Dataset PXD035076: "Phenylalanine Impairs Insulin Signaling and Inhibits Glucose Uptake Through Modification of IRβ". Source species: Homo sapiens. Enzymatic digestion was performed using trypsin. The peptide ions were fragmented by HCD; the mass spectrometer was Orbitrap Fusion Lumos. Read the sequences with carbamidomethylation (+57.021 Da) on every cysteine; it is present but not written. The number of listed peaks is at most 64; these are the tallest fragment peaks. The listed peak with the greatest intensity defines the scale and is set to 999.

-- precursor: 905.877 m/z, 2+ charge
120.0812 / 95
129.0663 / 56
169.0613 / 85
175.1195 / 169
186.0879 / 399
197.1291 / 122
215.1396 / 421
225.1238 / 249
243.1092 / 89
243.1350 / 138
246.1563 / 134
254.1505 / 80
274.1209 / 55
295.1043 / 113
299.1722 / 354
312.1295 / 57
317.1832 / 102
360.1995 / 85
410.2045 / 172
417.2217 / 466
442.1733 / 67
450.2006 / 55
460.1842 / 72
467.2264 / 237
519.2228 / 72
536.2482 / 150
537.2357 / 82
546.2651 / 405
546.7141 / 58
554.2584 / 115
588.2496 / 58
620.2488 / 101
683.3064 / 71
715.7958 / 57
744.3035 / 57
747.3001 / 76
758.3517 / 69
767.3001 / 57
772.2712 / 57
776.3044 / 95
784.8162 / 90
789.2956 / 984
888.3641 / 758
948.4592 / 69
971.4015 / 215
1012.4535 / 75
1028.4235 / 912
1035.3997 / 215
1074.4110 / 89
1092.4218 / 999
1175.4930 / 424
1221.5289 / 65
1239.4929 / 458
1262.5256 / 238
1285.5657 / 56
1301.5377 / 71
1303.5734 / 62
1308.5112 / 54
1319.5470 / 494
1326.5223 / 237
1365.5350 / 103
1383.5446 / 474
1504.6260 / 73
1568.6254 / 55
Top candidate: ELGQGSFGM(+15.99)VY(+79.97)EGNAR
Confidence: very strong, 99%
Other contenders: none
Modifications: oxidation on M9 and phosphorylation on Y11 | Elemental formula: C73H112N21O29PS | Share of listed intensity explained: 86% | Cleavages seen: 13 of 15 | Protein's organism: Homo sapiens | Neutral mass: 1809.739 Da | Order not shown by the fragments: E1-L2, G3-Q4
Assignments:
1092.4218 y9
789.2956 y6
1028.4235 y9-64
888.3641 y7
1319.5470 y12-64
1383.5446 y12
417.2217 y4
1239.4929 y10
1175.4930 y10-64
215.1396 a2
546.2651 y5
186.0879 internal GQ
299.1722 internal LGQ
225.1238 b2-18
1262.5256 y11-64
1326.5223 y11
467.2264 b5-18
971.4015 y8-64
1035.3997 y8
410.2045 b4-18
175.1195 y1
243.1350 b2
246.1563 y2
554.2584 b6-18
1365.5350 y12-18
620.2488 y10^2
776.3044 y14-17^2
120.0812 immonium F
784.8162 y14^2
1074.4110 y9-18
243.1092 internal GQG
360.1995 y3
747.3001 y13-18^2
1504.6260 y14-64
758.3517 b8-18
546.7141 y9^2
588.2496 y10-64^2
772.2712 y6-17
1568.6254 y14
1308.5112 y11-18